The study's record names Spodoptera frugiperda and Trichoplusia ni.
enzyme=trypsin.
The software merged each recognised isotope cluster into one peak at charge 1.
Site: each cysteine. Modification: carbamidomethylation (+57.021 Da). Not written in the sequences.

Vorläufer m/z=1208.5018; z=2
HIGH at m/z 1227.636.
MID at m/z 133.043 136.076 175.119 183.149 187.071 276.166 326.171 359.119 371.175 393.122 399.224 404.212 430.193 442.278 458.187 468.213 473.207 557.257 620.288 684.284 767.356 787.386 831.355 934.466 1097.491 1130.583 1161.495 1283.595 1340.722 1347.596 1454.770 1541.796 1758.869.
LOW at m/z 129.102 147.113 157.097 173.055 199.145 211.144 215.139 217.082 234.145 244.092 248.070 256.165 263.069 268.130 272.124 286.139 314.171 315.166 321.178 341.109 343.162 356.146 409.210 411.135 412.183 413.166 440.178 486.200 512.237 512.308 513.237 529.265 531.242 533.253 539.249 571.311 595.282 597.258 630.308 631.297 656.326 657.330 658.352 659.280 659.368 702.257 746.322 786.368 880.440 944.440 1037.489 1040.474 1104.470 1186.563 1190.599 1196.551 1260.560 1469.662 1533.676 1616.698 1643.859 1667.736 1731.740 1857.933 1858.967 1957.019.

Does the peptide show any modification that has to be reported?
Yes. What should be reported: oxidation on M7 and oxidation on M17.

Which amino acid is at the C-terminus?
K (lysine).

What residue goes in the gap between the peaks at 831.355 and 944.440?
The step is 113.085; leucine or isoleucine (L/I) has residue mass 113.084 and matches it.

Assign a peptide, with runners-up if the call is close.
YSCPIDM[Oxidation]WSVGCIFSEM[Oxidation]SSK (high, 99%)

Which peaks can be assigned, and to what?
- y1, 147.113
- y2, 234.145
- y3, 321.178
- y4, 468.213
- y5, 597.258
- y6, 684.284
- y7, 831.355
- y8, 944.440
- y9, 1104.470
- y10, 1161.495
- y11, 1260.560
- y12, 1347.596
- y13, 1533.676
- b3, 411.135
- y1-H2O, 129.102
- y4-CH4SO, 404.212
- y5-CH4SO, 533.253
- y6-CH4SO, 620.288
- y7-CH4SO, 767.356
- y8-CH4SO, 880.440
- y9-CH4SO, 1040.474
- y10-CH4SO, 1097.491
- y12-CH4SO, 1283.595
- y15-CH4SO, 1731.740
- b3-H2O, 393.122
- immonium C(cam), 133.043
- immonium Y, 136.076

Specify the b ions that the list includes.
b3.

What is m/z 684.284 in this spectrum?
That's y6 at m/z 684.284, in other words the last 6 residues (SEMSSK), charge 1+.

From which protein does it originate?
Cyclin-dependent kinase 1 (LOC118275207, A0A9R0DD62, Spodoptera frugiperda), residues 181 to 200 (other genes whose proteins hold it: 3).